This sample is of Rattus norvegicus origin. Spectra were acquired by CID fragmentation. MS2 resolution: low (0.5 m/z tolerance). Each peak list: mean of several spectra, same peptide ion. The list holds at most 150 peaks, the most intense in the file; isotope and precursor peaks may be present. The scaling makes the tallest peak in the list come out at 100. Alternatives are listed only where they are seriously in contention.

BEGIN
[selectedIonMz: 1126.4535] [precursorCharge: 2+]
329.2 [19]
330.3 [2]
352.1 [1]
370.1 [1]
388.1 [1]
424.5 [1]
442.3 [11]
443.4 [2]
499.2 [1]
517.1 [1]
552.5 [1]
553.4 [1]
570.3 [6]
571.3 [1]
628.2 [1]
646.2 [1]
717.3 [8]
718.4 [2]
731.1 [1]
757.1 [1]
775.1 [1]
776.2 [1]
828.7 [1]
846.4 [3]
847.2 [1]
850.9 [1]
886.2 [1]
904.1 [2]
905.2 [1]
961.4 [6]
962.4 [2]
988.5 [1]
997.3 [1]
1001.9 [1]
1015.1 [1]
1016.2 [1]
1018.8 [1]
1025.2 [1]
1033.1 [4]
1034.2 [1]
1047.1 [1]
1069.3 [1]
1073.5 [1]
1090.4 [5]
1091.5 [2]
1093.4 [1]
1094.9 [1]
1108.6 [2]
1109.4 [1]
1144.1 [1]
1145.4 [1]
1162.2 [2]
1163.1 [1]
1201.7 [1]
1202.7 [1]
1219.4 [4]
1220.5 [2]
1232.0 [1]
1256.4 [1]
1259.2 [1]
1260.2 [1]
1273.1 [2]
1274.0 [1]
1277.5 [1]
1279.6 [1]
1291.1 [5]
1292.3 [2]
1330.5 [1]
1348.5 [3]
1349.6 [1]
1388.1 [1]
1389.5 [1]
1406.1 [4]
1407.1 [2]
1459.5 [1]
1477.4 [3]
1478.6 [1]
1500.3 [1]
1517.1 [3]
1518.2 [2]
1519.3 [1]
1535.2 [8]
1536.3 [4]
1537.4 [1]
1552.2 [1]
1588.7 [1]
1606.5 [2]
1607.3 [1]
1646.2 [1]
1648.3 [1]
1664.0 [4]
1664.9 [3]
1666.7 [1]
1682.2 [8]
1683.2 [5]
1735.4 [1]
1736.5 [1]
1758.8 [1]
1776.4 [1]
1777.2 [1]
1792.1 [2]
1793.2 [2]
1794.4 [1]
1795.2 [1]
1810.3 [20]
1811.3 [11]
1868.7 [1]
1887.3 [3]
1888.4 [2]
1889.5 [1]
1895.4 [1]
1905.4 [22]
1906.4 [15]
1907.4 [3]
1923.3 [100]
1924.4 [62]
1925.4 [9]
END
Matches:
* EEEEEEEEEEDEFQIPGR 99%
Modified residues: none; Molecular formula: C92H134N22O44; Calculated mass: 2250.8924 Da; Order taken from the database: P16-R18
Assigned peaks: y3 329.2, y4 442.3, y4 isotope 443.4, y5 570.3, y5 isotope 571.3, y6 717.3, y6 isotope 718.4, y7 846.4, b7 904.1, b7 isotope 905.2, y8 961.4, y8 isotope 962.4, b8 1033.1, b8 isotope 1034.2, y9 1090.4, y9 isotope 1091.5, b9 1162.2, b9 isotope 1163.1, y10 1219.4, y10 isotope 1220.5, b10 1291.1, y11 1348.5, y11 isotope 1349.6, b11 1406.1, b11 isotope 1407.1, y12 1477.4, y12 isotope 1478.6, b12 1535.2, b12 isotope 1536.3, b13 1682.2, b13 isotope 1683.2, b14 1810.3, b14 isotope 1811.3, b15-H2O 1905.4, b15-H2O isotope 1906.4, b15 1923.3, b15 isotope 1924.4